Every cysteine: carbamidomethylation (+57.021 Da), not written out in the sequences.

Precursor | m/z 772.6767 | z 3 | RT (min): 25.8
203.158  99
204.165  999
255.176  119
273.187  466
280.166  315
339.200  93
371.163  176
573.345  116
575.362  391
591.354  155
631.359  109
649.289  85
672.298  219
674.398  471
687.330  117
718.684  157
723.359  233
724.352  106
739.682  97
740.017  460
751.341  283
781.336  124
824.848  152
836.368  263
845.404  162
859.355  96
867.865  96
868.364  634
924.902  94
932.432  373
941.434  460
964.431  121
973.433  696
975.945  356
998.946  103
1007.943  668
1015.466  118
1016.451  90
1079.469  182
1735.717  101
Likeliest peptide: AK[Label:2H(4)]S[Phospho]PISSGSGGSHM[Oxidation]SGTSSSSGMK[Label:2H(4)] - 90%
Mods: a SILAC label on K2, phosphorylation on S3, oxidation on M14 and a SILAC label on K24 | Formula: C86H139[2H]8N28O40PS2 | Calculated monoisotopic mass: 2315.0011 Da | Intensity explained: 68% | Bonds covered: 11 of 23 | From protein: Mediator of RNA polymerase II transcription subunit 1 (MED1, Q15648) | Organism: Homo sapiens | Neutral mass: 2315.008 Da | Stretches of unproven order: A1-K2, G8-H13, G16-T17, G22-K24
Interpreted peaks: 339.200 [y3] | 687.330 [y7] | 845.404 [y9] | 932.432 [y10] | 1079.469 [y11] | 781.336 [y17^2] | 824.848 [y18^2] | 1735.717 [y19] | 868.364 [y19^2] | 924.902 [y20^2] | 973.433 [y21^2] | 649.289 [y21^3] | 204.165 [b2] | 371.163 [b3] | 1015.466 [y11-64] | 836.368 [y19-64^2] | 859.355 [y19-18^2] | 941.434 [y21-64^2] | 964.431 [y21-18^2] | 1007.943 [y22-98^2] | 273.187 [b3-98] | 740.017 [precursor-98^3] | 751.341 [precursor-64^3]

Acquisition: Organism(s): Homo sapiens. Conditions of this sample: strain: Jurkat (CD22BBz CAR clone) co-incubated with NALM6; material: cells; time: 15 min co-incubation; extract: phosphopeptides (TiO2 and Fe-NTA enrichment); fraction: high pH fraction 11. The digesting enzyme was trypsin. Note that the data were acquired on Q Exactive HF-X with HCD fragmentation.